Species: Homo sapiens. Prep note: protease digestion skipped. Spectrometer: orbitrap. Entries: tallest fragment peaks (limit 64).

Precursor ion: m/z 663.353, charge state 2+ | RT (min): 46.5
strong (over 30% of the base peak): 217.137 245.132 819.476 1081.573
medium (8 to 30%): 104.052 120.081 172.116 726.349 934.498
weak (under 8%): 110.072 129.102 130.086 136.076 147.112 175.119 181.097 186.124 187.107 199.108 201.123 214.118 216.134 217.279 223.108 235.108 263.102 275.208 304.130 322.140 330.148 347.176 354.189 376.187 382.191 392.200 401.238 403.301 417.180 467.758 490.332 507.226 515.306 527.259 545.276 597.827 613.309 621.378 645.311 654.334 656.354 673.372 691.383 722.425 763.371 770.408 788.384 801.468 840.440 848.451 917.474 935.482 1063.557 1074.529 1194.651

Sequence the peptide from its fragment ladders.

The precursor m/z of 663.353 at charge 2+ translates to a neutral mass of 1324.691 Da.

The y ions, taken from the C-terminus, build up from water plus a proton (19.018):
y1 147.112: +128.094 = K
y2 275.208: +128.096 = K
y3 403.301: +128.093 = K
y4 490.332: +87.031 = S
y5 621.378: +131.046 = M
y6 722.425: +101.047 = T
y7 819.476: +97.051 = P
y8 934.498: +115.022 = D
y9 1081.573: +147.075 = F
y10 1194.651: +113.078 = L/I
MH+ minus the last y ion: 131.05 = M

The b series goes from the N-terminus, and its starting value is a proton (1.007):
b2 245.132: +244.125 = a gap, perhaps F + P, or L/I + M
b3 392.200: +147.068 = F
b4 507.226: +115.026 = D

The assignment is MIFDPTMSKKK, and calculation gives its mass as 1324.688 Da. Note that the steps do not separate L from I.

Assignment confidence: very high, 99%
Fragment ions: y(1) at 147.112; y(2) at 275.208; y(3) at 403.301; y(4) at 490.332; y(5) at 621.378; y(6) at 722.425; y(7) at 819.476; y(8) at 934.498; y(8)^2 at 467.758; y(9) at 1081.573; y(10) at 1194.651; y(10)^2 at 597.827; b(2) at 245.132; b(3) at 392.200; b(4) at 507.226; y(1)-18 at 129.102; y(1)-17 at 130.086; y(7)-18 at 801.468; y(7)-18^2 at 401.238; y(8)-17 at 917.474; y(9)-18 at 1063.557; a(2) at 217.137; precursor-18^2 at 654.334; int PT-18 at 181.097; int PT at 199.108; int SK at 216.134; int FD-28 at 235.108; int FD at 263.102; int PTM at 330.148; int MSK at 347.176; int IFD at 376.187; int PTMS at 417.180; int PTMSK at 545.276; int PTMSKK at 673.372; M immonium at 104.052; F immonium at 120.081